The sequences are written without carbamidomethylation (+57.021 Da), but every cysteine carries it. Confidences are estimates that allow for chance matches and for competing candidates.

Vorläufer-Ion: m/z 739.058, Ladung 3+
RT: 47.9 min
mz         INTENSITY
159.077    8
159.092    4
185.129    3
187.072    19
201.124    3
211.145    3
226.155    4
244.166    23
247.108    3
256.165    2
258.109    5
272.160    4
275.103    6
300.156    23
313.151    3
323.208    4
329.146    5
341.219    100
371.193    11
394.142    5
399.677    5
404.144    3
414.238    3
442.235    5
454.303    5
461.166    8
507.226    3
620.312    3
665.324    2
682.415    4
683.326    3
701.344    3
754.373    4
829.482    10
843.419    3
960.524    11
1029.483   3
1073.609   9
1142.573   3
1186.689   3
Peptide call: DALAAGTTAEQLLMFDLLPPK (99%)
PTMs: none; Molecular formula: C100H163N23O31S; Monoisotopic mass: 2214.1606 Da; Intensity explained: 84%; Backbone bonds with an ion: 12 of 20; Neutral mass: 2214.152 Da; Order taken from the database: D1-A2, A5-T8, A9-Q11, D16-L17, P20-K21
Marked peaks:
- y2, 244.166
- y3, 341.219
- y4, 454.303
- y6, 682.415
- y7, 829.482
- y8, 960.524
- y9, 1073.609
- y10, 1186.689
- b2, 187.072
- b3, 300.156
- b4, 371.193
- b8, 701.344
- b11, 1029.483
- b12, 1142.573
- y2-H2O, 226.155
- y3-H2O, 323.208
- b9-H2O, 754.373
- a2, 159.077
- a3, 272.160
- int AL, 185.129
- int LP, 211.145
- int ALA, 256.165
- int EQ, 258.109
- int AEQ, 329.146
- int MFD, 394.142
- int LMFD, 507.226

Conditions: Proteolytic enzyme: trypsin. Data were collected with HCD fragmentation on Q Exactive.